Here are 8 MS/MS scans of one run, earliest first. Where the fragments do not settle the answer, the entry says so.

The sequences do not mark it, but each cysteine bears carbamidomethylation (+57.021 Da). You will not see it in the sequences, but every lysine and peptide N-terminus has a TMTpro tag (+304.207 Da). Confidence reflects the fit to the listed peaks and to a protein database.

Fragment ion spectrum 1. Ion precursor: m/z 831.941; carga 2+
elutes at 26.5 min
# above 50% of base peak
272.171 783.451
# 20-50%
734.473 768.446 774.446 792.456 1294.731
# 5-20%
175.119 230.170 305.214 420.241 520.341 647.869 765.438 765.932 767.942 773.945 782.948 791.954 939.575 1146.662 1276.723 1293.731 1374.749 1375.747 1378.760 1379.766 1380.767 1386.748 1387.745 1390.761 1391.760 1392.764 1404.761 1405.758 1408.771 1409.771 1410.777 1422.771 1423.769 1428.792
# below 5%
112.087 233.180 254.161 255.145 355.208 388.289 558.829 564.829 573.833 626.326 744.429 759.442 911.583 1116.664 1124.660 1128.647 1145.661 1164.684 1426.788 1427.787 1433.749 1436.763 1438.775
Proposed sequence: DSKPSST(+79.97)PR (prob. 0.90)
Modified residues: phosphorylation on T7
Bonds covered: 4 of 8
Organism: Homo sapiens
Residues whose order the peaks leave open: S2-K3, P4-T7
Annotated peaks:
- 272.171: y(2)
- 175.119: y(1)
- 939.575: b(3)
- 1293.731: b(7)-H3PO4
- 420.241: b(1)
- 1392.764: b(8)-H3PO4 iso2
- 1391.760: b(8)-H3PO4 iso1
- 1390.761: b(8)-H3PO4
- 782.948: precursor-H3PO4^2+
- 305.214: tag ion
- 255.145: y(2)-NH3
- 626.326: y(6)-H3PO4
- 911.583: a(3)
- 112.087: immonium R-NH3
- 254.161: y(2)-H2O
- 1145.661: y(8)-H3PO4
- 355.208: y(3)-H3PO4

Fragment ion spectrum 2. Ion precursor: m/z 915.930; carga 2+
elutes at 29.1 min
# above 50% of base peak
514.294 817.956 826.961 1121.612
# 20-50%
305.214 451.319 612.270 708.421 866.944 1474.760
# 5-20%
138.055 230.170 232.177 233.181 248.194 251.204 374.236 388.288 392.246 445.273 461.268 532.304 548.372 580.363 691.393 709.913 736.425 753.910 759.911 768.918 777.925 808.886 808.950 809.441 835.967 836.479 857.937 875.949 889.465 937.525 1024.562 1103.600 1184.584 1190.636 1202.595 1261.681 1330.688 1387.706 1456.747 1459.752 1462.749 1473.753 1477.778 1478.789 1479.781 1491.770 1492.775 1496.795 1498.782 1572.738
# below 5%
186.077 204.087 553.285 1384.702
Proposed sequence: S(+79.97)AS(+79.97)PSTQQEK (prob. 0.95)
Modified residues: phosphorylation on S1 and phosphorylation on S3
Bonds covered: 7 of 9
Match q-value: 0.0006
Organism: Homo sapiens
Residues whose order the peaks leave open: S1-S3
Annotated peaks:
- 1121.612: y(7)
- 451.319: y(1)
- 612.270: b(3)-H3PO4
- 866.944: precursor-H3PO4^2+
- 708.421: y(3)
- 305.214: tag ion
- 580.363: y(2)
- 445.273: b(2)-H3PO4
- 937.525: y(5)
- 836.479: y(4)
- 1190.636: y(8)-H3PO4
- 1103.600: y(7)-H2O
- 1261.681: y(9)-H3PO4
- 1024.562: y(6)
- 691.393: y(3)-NH3

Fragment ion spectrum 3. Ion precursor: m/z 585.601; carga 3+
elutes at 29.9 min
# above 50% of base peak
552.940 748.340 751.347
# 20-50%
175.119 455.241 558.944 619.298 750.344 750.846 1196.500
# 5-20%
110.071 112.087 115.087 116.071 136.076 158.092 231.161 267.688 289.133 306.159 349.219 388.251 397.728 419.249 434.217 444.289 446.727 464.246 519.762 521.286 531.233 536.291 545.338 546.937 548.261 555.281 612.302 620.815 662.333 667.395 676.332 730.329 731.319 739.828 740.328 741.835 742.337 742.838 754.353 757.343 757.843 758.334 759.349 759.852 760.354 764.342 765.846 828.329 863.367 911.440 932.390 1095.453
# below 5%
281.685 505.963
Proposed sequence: RTYS(+79.97)DEANQMR (prob. 0.99)
Modified residues: phosphorylation on S4
Bonds covered: 9 of 10
Organism: Homo sapiens
Residues whose order the peaks leave open: Y3-S4
Annotated peaks:
- 552.940: precursor-H3PO4^3+
- 748.340: y(6)
- 175.119: y(1)
- 619.298: y(5)
- 455.241: b(5)-H3PO4^2+
- 1196.500: y(10)-H3PO4
- 932.390: y(8)-H3PO4
- 136.076: immonium Y
- 612.302: b(8)-H3PO4^2+
- 730.329: y(6)-H2O
- 1095.453: y(9)-H3PO4
- 548.261: y(4)
- 397.728: b(4)-H3PO4^2+
- 545.338: b(2)-NH3
- 863.367: y(7)
- 158.092: y(1)-NH3
- 519.762: b(6)-H3PO4^2+
- 676.332: b(9)-H3PO4^2+
- 112.087: immonium R-NH3
- 555.281: b(7)-H3PO4^2+
- 531.233: y(4)-NH3
- 434.217: y(3)
- 306.159: y(2)
- 289.133: y(2)-NH3
- 231.161: b(1)^2+
- 731.319: y(6)-NH3
- 281.685: b(2)^2+

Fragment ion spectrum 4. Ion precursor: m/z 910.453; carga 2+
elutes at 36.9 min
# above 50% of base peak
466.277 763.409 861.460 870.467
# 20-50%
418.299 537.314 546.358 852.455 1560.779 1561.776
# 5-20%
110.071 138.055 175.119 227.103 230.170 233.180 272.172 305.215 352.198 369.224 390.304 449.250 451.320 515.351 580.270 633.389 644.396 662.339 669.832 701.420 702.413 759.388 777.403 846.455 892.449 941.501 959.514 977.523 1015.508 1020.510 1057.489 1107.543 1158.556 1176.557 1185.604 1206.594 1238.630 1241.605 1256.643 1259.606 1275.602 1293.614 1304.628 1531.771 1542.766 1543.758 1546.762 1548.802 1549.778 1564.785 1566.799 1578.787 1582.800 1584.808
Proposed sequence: LQSS(+79.97)QEPEAPPPR (prob. 0.70); or LQS(+79.97)SQEPEAPPPR (prob. 0.25)
Same sequence; the site is what is uncertain.
Organism: Homo sapiens
Annotated peaks for the leading candidate:
- 861.460: precursor-H3PO4^2+
- 763.409: y(7)
- 466.277: y(4)
- 537.314: y(5)
- 418.299: b(1)
- 546.358: b(2)
- 272.172: y(2)
- 305.215: tag ion
- 449.250: y(4)-NH3
- 390.304: a(1)
- 959.514: b(6)-H3PO4
- 1020.510: y(9)
- 1176.557: y(11)-H3PO4
- 1057.489: b(6)
- 1304.628: y(12)-H3PO4
- 175.119: y(1)
- 352.198: y(3)-NH3
- 369.224: y(3)
- 702.413: b(4)-H3PO4
- 892.449: y(8)
- 1185.604: b(8)-H3PO4
- 1256.643: b(9)-H3PO4
- 633.389: b(3)
- 227.103: int. EP

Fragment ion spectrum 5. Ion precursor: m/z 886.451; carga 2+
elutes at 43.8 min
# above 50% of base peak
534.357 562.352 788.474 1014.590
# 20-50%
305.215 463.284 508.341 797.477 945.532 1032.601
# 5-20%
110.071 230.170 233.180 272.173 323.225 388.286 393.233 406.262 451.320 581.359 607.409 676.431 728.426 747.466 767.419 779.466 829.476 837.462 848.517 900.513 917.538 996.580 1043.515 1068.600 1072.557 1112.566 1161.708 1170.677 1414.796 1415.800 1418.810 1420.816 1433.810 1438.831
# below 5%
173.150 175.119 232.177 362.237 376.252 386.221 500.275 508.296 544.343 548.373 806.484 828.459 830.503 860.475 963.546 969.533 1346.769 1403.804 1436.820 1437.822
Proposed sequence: TGVPS(+79.97)TAS(+79.97)VGK (prob. 0.98)
Modified residues: phosphorylation on S5 and phosphorylation on S8
Bonds covered: 6 of 10
Organism: Homo sapiens
Residues whose order the peaks leave open: P4-S8
Annotated peaks:
- 562.352: b(3)
- 534.357: a(3)
- 463.284: b(2)
- 508.341: y(2)
- 305.215: tag ion
- 451.320: y(1)
- 406.262: b(1)
- 837.462: precursor-H3PO4^2+
- 676.431: y(4)-H3PO4
- 607.409: y(3)
- 848.517: y(6)-H3PO4
- 900.513: b(7)-H3PO4
- 1112.566: y(8)-H3PO4
- 747.466: y(5)-H3PO4
- 728.426: b(5)-H3PO4
- 829.476: b(6)-H3PO4
- 544.343: b(3)-H2O

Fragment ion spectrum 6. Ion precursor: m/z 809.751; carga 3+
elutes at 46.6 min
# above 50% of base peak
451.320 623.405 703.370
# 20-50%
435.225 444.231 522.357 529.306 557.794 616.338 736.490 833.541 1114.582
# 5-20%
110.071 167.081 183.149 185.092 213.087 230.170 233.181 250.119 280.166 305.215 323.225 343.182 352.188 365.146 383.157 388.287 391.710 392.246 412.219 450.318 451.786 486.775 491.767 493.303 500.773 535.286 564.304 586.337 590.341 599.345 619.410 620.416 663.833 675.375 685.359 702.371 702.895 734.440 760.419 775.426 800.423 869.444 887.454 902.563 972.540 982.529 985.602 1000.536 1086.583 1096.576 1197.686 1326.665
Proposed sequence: SHSSPSLNPDT(+79.97)SPITAK (prob. 0.95); or SHSSPSLNPDTS(+79.97)PITAK (prob. 0.05)
Same sequence; the site is what is uncertain.
Modified residues: phosphorylation on T11
Bonds covered: 14 of 16
Organism: Homo sapiens
Residues whose order the peaks leave open: P9-D10, T11-S12
Annotated peaks for the leading candidate:
- 623.405: y(3)
- 451.320: y(1)
- 703.370: b(4)
- 522.357: y(2)
- 1114.582: b(8)
- 833.541: y(5)
- 616.338: b(3)
- 529.306: b(2)
- 557.794: b(8)^2+
- 736.490: y(4)
- 435.225: b(6)-H2O^2+
- 444.231: b(6)^2+
- 685.359: b(4)-H2O
- 305.215: tag ion
- 887.454: b(6)
- 1000.536: b(7)
- 110.071: immonium H
- 352.188: b(4)^2+
- 185.092: int. SP
- 972.540: a(7)
- 343.182: b(4)-H2O^2+
- 392.246: b(1)
- 675.375: a(4)
- 800.423: b(5)
- 412.219: int. PSLN
- 902.563: y(6)-H2O
- 167.081: int. SP-H2O
- 491.767: b(7)-H2O^2+
- 213.087: int. PD
- 869.444: b(6)-H2O
- 500.773: b(7)^2+
- 391.710: b(5)-H2O^2+
- 982.529: b(7)-H2O
- 663.833: b(10)^2+
- 1096.576: b(8)-H2O
- 1326.665: b(10)
- 1086.583: a(8)
- 451.786: y(6)-H2O^2+

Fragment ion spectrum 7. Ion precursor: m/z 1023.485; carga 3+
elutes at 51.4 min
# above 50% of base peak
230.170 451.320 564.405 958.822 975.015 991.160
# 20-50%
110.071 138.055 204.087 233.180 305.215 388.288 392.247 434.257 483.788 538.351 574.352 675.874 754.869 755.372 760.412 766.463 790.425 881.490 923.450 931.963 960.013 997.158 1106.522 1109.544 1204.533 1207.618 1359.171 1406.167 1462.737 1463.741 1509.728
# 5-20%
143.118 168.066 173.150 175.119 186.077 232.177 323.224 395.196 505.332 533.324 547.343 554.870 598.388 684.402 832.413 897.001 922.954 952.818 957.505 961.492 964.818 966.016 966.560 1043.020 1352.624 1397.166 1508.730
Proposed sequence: SIS(+79.97)ADSFDQRDPGTPNDDSDIK (prob. 0.95)
Modified residues: phosphorylation on S3
Bonds covered: 8 of 21
Organism: Homo sapiens
Residues whose order the peaks leave open: S3-D11, P12-T14, P15-D17, S19-D20
Annotated peaks:
- 451.320: y(1)
- 564.405: y(2)
- 305.215: tag ion
- 1109.544: b(8)-H3PO4
- 755.372: b(11)-H3PO4^2+ iso1
- 766.463: y(4)
- 392.247: b(1)
- 760.412: b(5)-H3PO4
- 754.869: b(11)-H3PO4^2+
- 1463.741: y(11) iso1
- 1207.618: y(8)
- 881.490: y(5)
- 923.450: y(14)-NH3^2+ iso1
- 574.352: b(3)-H3PO4
- 1509.728: b(11)-H3PO4 iso1
- 1462.737: y(11)
- 922.954: y(14)-NH3^2+
- 505.332: b(2)
- 1508.730: b(11)-H3PO4

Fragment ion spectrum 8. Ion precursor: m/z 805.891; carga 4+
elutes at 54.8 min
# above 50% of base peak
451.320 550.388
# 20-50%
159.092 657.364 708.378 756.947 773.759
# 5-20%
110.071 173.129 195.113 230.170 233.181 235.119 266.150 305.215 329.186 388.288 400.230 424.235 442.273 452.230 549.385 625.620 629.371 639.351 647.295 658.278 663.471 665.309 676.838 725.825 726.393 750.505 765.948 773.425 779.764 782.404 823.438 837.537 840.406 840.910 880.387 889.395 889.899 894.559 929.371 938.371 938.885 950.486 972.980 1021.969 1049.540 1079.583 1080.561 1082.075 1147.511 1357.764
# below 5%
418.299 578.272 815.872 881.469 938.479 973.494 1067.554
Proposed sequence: HSQPS(+79.97)PEPHS(+79.97)PTEPPAWGSSIVK (prob. 0.98)
Modified residues: phosphorylation on S5 and phosphorylation on S10
Bonds covered: 10 of 22
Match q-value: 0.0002
Organism: Homo sapiens
Residues whose order the peaks leave open: S2-Q3, P4-E7, P8-P14, P15-W17
Annotated peaks:
- 550.388: y(2)
- 451.320: y(1)
- 159.092: immonium W
- 657.364: b(3)
- 823.438: b(5)-H3PO4
- 266.150: int. PPA
- 889.899: b(13)-H3PO4^2+ iso1
- 663.471: y(3)
- 442.273: b(1)
- 1049.540: b(7)-H3PO4
- 889.395: b(13)-H3PO4^2+
- 894.559: y(6)
- 725.825: b(10)-H3PO4^2+
- 305.215: tag ion
- 750.505: y(4)
- 452.230: int. PPAW
- 1147.511: b(7)
- 110.071: immonium H
- 639.351: b(3)-H2O
- 1021.969: b(16)-H3PO4^2+
- 837.537: y(5)
- 658.278: b(14)^3+
- 195.113: int. PP
- 329.186: b(3)^2+
- 629.371: a(3)
- 235.119: int. PH

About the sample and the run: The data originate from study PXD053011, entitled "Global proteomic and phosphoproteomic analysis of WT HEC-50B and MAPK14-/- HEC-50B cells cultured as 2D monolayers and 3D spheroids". The analysed material came from Homo sapiens. Sample details: strain: HEC-50B; material: cells; time: 12 days culture; extract: phosphopeptides (Fe-NTA enrichment); mixed conditions: wild type and MAPK14 knockout, 2D monolayer and 3D spheroid; fraction: 4. Cleaved with trypsin. Instrument used: Orbitrap Exploris 480. Fragmentation used: HCD.